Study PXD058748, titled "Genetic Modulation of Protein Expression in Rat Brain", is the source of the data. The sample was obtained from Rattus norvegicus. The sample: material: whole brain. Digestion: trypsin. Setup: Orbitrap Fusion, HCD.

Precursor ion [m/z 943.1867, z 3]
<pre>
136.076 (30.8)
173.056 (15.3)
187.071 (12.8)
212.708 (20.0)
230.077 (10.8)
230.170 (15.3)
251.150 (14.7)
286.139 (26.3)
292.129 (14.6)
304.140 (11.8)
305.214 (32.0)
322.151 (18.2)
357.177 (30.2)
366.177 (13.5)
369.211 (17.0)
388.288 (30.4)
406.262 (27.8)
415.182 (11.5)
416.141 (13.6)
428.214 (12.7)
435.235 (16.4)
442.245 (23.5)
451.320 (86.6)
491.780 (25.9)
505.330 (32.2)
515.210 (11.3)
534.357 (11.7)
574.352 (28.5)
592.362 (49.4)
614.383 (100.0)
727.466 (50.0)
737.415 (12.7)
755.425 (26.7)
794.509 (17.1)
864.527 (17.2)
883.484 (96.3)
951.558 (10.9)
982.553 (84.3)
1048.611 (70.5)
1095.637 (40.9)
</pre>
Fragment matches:
y1 +K[+304.2071]: 451.320
y2 +Y: 614.383
y3 +L: 727.466
y4 +H: 864.527
y5 +S: 951.558
y6 +P: 1048.611
b1 +[+304.2071]-T: 406.262
b2 +V: 505.330
b3 +S: 592.362
b4 +Y: 755.425
b5 +Q: 883.484
b6 +V: 982.553
b7 +I: 1095.637
b4-H2O: 737.415
GE internal: 187.071
DN internal: 230.077
HL internal: 251.150
YQ internal: 292.129
PSH-H2O internal: 304.140
PSH internal: 322.151
IGED internal: 415.182
GEDN internal: 416.141
PSHL internal: 435.235
imm(Y): 136.076
cleaved tag: 305.214
Top candidate: [+304.2071]-TVSYQVIGEDNVAVPSHLYK[+304.2071]
How sure: 0.99
Chemical formula: C116[13C]14H205N27[15N]4O38 | Bonds covered: 13 of 19 | Order not fixed by the main ion series: G8-V14